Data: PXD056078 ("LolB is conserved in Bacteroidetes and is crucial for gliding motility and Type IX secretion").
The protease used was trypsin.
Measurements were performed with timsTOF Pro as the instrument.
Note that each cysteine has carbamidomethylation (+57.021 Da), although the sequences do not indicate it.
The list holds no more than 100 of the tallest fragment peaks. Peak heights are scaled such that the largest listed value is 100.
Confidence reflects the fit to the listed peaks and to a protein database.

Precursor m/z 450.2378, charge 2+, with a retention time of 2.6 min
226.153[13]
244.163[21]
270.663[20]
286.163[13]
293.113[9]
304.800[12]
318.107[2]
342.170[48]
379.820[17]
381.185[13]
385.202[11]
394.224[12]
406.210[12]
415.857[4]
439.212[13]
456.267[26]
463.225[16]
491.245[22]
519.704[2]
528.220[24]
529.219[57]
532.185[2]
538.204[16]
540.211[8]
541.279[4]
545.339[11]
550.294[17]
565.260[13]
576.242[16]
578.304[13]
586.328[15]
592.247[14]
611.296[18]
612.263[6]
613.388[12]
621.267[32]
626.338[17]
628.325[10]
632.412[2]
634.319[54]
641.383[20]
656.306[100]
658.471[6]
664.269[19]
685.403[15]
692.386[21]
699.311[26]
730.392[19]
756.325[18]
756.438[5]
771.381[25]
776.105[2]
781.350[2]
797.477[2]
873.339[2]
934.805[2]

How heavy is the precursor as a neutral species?
It comes to 898.461 Da, via (m/z − 1.00728) × 2.

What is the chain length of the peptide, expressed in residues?
8 amino acid residues.

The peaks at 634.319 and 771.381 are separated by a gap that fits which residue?
The residue mass of histidine (H) is 137.059, which matches the gap of 137.062.

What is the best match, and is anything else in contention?
1. KHGAFDPK (confidence 98%)

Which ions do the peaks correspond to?
mz,ion
226.15,y2-H2O
244.16,y2
342.17,y3-NH3
394.22,b4
541.28,b5
634.32,y6
656.31,b6
771.38,y7

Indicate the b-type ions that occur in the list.
b4, b5 and b6.

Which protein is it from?
Isocitrate dehydrogenase [NADP] (BKM63_11980, A0A1J7BRF2), residues 394 to 401; the same sequence is also encoded elsewhere (other genes: 1).

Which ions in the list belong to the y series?
y2, y6 and y7.

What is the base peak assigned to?
m/z 656.306 is due to b6, that is, the first 6 residues (KHGAFD), charge 1+.